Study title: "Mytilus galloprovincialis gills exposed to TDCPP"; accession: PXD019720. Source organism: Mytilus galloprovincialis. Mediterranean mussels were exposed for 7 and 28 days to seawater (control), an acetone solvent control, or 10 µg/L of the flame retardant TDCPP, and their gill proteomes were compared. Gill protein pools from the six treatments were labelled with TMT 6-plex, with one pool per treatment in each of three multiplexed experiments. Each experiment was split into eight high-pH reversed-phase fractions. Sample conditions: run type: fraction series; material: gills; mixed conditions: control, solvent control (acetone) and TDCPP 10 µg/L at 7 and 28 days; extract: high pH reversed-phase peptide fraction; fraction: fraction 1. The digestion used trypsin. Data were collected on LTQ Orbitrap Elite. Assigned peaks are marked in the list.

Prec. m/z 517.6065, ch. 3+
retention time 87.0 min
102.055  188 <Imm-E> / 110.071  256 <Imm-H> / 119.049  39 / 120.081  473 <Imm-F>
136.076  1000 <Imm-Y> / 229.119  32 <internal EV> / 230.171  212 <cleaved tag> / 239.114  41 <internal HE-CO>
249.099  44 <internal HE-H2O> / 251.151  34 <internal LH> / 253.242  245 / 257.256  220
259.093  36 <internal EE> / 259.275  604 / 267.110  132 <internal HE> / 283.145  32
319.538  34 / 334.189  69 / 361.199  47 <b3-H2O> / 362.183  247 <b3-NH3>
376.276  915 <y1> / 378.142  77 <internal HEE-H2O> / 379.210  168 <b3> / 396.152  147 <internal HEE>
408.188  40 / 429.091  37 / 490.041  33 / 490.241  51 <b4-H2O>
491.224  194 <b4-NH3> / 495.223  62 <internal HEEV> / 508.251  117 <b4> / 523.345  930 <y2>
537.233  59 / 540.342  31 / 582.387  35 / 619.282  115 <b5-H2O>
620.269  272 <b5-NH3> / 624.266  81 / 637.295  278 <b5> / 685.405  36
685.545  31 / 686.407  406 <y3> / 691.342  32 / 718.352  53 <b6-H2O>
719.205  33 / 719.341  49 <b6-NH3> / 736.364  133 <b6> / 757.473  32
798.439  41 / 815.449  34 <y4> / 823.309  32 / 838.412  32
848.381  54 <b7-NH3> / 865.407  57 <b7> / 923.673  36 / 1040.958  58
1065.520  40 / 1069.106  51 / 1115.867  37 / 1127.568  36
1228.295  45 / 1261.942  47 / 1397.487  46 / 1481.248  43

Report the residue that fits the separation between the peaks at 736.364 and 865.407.
Subtraction gives 129.043, which matches the residue mass of glutamate (E) (129.043).

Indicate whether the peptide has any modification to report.
Yes. Modification list: a TMT 6/10/11-plex tag on K10.

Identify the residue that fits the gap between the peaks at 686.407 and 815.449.
Delta = 129.042; match: glutamate (E) (residue mass 129.043).

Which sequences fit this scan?
QLHEEVEYFK(tmt) (99%)

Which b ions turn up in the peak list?
b3, b4, b5, b6 and b7.

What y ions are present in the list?
y1, y2, y3 and y4.

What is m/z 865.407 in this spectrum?
You are looking at b7 at m/z 865.407, which corresponds to the first 7 residues (QLHEEVE), charge 1+.